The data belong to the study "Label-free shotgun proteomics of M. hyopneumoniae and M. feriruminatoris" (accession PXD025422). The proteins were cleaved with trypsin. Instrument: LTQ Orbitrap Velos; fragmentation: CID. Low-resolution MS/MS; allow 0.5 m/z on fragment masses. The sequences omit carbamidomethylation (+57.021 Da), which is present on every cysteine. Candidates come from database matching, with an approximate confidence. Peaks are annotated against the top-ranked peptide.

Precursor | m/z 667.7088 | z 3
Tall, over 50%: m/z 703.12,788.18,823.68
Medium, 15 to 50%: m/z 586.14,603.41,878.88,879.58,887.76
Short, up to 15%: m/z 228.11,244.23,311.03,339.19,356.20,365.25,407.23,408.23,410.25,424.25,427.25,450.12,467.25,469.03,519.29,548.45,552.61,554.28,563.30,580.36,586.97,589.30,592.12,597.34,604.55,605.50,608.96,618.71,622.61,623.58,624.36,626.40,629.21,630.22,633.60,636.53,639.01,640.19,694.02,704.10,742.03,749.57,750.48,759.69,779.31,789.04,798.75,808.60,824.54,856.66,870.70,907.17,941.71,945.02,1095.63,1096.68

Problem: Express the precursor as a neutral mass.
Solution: Take the m/z, subtract 1.00728, multiply what remains by 3, and you get 2000.105 Da.

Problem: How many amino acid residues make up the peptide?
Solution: Length: 19 residues.

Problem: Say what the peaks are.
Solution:
ion	m/z
y2 +PK	244.23
y7	808.60
y10 +ATD	1095.63
y10(2+)	548.45
y13(2+) +PVI	703.12
y14(2+) +I	759.69
y15(2+) +G	788.18
y16(2+) +A	823.68
y17(2+) +Q	887.76
y18(3+) +N	630.22
b2 +LN	228.11
b3 +Q	356.20
b17(2+)	879.58
y17-H2O(3+)	586.14
b4-NH3	410.25
b5-NH3	467.25
b6-NH3	580.36
y10+i	1096.68

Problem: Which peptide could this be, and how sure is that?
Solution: LNQAGIPVIATDHLLNSPK
Confidence: 99%
Also possible: -

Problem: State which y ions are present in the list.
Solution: y2, y7, y10, y13, y14, y15, y16, y17 and y18.

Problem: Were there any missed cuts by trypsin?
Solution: It has none.

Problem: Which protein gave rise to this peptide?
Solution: D-ribose-binding protein mutant (mhp145, Q601Q6, Mesomycoplasma hyopneumoniae), residues 116 to 134.